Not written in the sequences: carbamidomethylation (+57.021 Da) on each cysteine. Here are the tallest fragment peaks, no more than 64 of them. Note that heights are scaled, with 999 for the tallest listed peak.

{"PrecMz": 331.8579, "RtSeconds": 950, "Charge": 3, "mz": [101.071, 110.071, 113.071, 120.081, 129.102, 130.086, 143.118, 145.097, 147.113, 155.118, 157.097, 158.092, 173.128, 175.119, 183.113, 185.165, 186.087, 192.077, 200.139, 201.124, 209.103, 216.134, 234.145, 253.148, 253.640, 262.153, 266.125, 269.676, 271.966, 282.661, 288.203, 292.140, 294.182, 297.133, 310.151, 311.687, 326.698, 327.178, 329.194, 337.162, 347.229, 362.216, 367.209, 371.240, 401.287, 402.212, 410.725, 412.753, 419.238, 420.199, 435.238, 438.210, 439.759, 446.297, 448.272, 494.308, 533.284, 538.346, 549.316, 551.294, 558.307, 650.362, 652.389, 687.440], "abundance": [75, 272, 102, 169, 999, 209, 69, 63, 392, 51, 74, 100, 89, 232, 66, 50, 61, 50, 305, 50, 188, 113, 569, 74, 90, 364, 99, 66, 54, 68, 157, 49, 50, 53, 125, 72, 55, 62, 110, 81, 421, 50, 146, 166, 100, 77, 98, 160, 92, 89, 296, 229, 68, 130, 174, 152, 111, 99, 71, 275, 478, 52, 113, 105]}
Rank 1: GVNANHIIR, probability 0.99
Mods: none | Theoretical neutral mass: 992.5516 Da | Precursor error: +0.3 ppm | Explained intensity: 28% | Cleavages seen: 7 of 8 | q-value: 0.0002 | Stretches of unproven order: G1-V2
Peak identities: 175.119: y1 | 288.203: y2 | 401.287: y3 | 538.346: y4 | 269.676: y4++ | 652.389: y5 | 326.698: y5++ | 362.216: y6++ | 419.238: y7++ | 157.097: b2 | 158.092: y1-NH3 | 410.725: y7-NH3++ | 438.210: b5-H2O | 129.102: a2 | 110.071: imm. H

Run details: Protease: trypsin. Instrument: Orbitrap Exploris 480; fragmentation: HCD.